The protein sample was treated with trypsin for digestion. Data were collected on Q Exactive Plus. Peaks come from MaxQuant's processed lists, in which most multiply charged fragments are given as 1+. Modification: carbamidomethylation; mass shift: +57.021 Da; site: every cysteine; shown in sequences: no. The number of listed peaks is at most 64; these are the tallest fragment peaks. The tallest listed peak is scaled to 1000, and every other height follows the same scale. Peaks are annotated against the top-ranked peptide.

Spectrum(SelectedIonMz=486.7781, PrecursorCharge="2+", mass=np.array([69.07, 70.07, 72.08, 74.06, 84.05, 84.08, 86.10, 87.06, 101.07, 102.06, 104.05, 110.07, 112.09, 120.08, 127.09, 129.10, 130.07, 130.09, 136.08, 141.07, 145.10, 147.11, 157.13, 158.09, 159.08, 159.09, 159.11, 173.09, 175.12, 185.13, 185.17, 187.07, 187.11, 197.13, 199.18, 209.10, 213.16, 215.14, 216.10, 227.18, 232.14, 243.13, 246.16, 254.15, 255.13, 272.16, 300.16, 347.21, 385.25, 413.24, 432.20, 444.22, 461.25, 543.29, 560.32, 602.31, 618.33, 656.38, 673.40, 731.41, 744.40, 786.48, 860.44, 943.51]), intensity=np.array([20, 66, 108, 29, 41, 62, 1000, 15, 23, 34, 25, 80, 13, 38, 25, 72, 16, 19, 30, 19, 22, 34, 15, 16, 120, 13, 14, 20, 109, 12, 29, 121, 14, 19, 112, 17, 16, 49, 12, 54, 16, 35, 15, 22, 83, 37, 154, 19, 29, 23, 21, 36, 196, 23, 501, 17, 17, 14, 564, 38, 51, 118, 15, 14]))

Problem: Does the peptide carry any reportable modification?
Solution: Yes, it bears deamidation on N1.

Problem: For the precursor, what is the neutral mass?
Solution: Result 971.542 Da; calc: (m/z − 1.00728) × 2.

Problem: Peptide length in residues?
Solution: It contains 9 residues.

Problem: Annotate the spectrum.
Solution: 175.12 = y1, 246.16 = y2, 347.21 = y3, 461.25 = y4, 560.32 = y5, 673.40 = y6, 786.48 = y7, 187.07 = b2, 300.16 = b3, 413.24 = b4, 158.09 = y1-NH3, 444.22 = y4-NH3, 543.29 = y5-NH3, 656.38 = y6-NH3, 159.08 = a2, 272.16 = a3, 385.25 = a4, 145.10 = internal TA-CO, 157.13 = internal AI-CO, 173.09 = internal TA, 185.13 = internal AI, 185.17 = internal LV-CO, 199.18 = internal IL-CO, 213.16 = internal LV, 216.10 = internal NT, 227.18 = internal IL, 72.08 = imm V, 74.06 = imm T, 86.10 = imm L/I, 87.06 = imm N, 112.09 = imm R-NH3

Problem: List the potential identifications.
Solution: N[Deamidated]AILVNTAR
Chance of being right: 98%

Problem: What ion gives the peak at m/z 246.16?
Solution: mz=246.16; ion=y2; description=the last 2 residues (AR), charge 1+

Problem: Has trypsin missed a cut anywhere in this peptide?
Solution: None.